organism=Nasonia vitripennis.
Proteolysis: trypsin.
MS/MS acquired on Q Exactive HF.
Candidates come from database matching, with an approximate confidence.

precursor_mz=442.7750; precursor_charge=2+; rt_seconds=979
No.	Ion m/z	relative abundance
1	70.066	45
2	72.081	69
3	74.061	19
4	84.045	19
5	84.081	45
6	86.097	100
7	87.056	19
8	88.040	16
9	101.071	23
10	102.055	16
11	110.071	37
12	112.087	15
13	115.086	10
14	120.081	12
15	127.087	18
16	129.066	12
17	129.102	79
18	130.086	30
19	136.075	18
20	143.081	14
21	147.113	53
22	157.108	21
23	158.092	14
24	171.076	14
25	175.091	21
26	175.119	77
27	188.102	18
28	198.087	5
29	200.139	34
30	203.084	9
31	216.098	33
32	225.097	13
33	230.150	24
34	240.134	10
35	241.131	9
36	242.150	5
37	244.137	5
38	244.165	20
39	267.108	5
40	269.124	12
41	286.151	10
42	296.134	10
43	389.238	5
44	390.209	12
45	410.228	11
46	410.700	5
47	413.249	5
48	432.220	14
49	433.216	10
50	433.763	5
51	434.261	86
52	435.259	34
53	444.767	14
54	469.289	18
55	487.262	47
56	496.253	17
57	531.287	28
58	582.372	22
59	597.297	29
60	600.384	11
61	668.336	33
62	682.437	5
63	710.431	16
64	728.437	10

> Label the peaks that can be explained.
175.119 y1 +R | 600.384 y5 | 728.437 y6 +Q | 469.289 b4 | 582.372 b5 +L | 710.431 b6 +Q | 157.108 y1-H2O | 158.092 y1-NH3 | 286.151 y2-NH3 | 682.437 a6 | 434.261 prec-NH3++ | 84.045 imm Q-NH3 | 86.097 imm L/I | 101.071 imm Q | 112.087 imm R-NH3

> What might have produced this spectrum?
RQALLQR (confidence 0.99)

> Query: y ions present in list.
y1, y5 and y6.

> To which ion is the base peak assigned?
The peak at m/z 86.097 comes from imm L/I, that is, the immonium ion of leucine or isoleucine.

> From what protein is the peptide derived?
Spectrin alpha chain (A0A7M7IPM5), residues 553 to 559 (not unique: other genes encoding it, 1).

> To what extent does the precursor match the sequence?
Error +0.3 ppm vs. calculated m/z 442.7749.